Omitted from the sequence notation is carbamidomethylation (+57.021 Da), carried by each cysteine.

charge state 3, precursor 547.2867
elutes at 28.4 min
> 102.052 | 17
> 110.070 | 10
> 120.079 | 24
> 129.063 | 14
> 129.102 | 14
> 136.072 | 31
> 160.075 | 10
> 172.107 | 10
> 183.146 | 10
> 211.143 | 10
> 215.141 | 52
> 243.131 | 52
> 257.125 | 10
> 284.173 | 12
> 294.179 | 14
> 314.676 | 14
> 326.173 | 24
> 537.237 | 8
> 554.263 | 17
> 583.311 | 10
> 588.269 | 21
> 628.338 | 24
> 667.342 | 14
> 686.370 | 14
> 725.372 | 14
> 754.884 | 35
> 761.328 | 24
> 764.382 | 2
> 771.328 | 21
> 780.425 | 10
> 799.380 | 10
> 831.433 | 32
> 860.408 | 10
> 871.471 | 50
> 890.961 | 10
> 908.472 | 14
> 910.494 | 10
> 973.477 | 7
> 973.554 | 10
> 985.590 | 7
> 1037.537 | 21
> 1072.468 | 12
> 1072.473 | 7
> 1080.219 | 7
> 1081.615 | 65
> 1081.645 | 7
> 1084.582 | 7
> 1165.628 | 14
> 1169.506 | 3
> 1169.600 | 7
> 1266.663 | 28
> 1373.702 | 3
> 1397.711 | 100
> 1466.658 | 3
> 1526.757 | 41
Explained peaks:
120.079: imm. F
129.102: y1-18
215.141: a2
243.131: b2
294.179: y2
537.237: y4-17
554.263: y4
583.311: y9^2+
667.342: y5
754.884: y12-18^2+
780.425: y6
860.408: b7
908.472: y7
973.477: b8
1037.537: y8
1165.628: y9
1266.663: y10
1397.711: y11
1526.757: y12
Interpretation: LEMTKEQLLEMFK [confident]
Mods: none | Calculated monoisotopic mass: 1638.8361 Da | Error: +1.3 ppm | Neutral mass: 1638.838 Da | Residues whose order the peaks leave open: E10-M11, F12-K13

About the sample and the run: Sample details: organism: Schwanniomyces etchellsii; strain: CECT 11406; material: yeast cells. Protein digestion was performed with trypsin. The spectra were recorded on TripleTOF 6600+.